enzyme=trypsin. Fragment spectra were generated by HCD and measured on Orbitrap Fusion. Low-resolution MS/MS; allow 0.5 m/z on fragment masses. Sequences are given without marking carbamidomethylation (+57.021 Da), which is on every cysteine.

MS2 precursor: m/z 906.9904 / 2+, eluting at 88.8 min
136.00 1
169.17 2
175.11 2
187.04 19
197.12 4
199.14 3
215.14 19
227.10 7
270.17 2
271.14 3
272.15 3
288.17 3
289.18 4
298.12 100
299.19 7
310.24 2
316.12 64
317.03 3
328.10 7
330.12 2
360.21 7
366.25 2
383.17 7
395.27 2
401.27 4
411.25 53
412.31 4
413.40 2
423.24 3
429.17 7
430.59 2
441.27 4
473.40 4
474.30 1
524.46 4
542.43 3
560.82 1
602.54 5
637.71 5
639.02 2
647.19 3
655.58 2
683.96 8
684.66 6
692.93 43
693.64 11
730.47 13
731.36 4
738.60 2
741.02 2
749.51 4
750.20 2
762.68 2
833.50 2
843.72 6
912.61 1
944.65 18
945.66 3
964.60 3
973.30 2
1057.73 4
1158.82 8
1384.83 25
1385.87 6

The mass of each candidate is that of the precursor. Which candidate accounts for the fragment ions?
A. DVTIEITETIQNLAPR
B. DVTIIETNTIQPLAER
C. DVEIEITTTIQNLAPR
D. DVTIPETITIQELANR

D

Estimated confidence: 99%
Marked peaks: 298.12 [b3-H2O] | 316.12 [b3] | 411.25 [b4-H2O] | 692.93 [y12 2+] | 1384.83 [y12] | 187.04 [a2] | 215.14 [b2] | 944.65 [y8] | 730.47 [y6] | 1158.82 [y10] | 360.21 [y3] | 429.17 [b4] | 1385.87 [y12 13C] | 843.72 [y7] | 602.54 [y5] | 1057.73 [y9] | 197.12 [b2-H2O] | 473.40 [y4] | 749.51 [y13 2+] | 412.31 [b4-H2O 13C] | 289.18 [y2] | 401.27 [a4] | 731.36 [y6 13C] | 271.14 [y2-H2O] | 288.17 [a3] | 945.66 [y8 13C] | 655.58 [b6] | 175.11 [y1] | 474.30 [y4 13C]